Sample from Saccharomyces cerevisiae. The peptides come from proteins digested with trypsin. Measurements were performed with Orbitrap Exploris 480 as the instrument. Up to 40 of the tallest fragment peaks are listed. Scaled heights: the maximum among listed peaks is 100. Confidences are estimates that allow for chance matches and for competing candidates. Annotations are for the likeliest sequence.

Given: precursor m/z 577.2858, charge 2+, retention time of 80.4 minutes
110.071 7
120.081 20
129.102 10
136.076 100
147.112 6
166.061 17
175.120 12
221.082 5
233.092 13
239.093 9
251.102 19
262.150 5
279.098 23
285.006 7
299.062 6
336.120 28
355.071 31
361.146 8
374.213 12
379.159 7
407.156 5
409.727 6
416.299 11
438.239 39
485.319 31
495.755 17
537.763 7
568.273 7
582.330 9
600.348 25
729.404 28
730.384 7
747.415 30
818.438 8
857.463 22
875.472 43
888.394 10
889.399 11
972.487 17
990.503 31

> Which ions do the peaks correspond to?
129.102 (y1-H2O), 136.076 (immonium Y), 147.112 (y1), 251.102 (a2), 279.098 (b2), 336.120 (b3), 374.213 (y6++), 379.159 (a4), 407.156 (b4), 409.727 (y7++), 416.299 (y3), 438.239 (y8++), 495.755 (y9++), 568.273 (prec-H2O++), 729.404 (y6-H2O), 730.384 (y6-NH3), 747.415 (y6), 857.463 (y8-H2O), 875.472 (y8), 972.487 (y9-H2O), 990.503 (y9)

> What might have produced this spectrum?
YDGALDCLRK [99%]

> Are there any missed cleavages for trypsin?
Missed after R9; count 1.

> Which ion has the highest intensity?
At m/z 136.076 the ion is immonium Y, which denotes the immonium ion of tyrosine.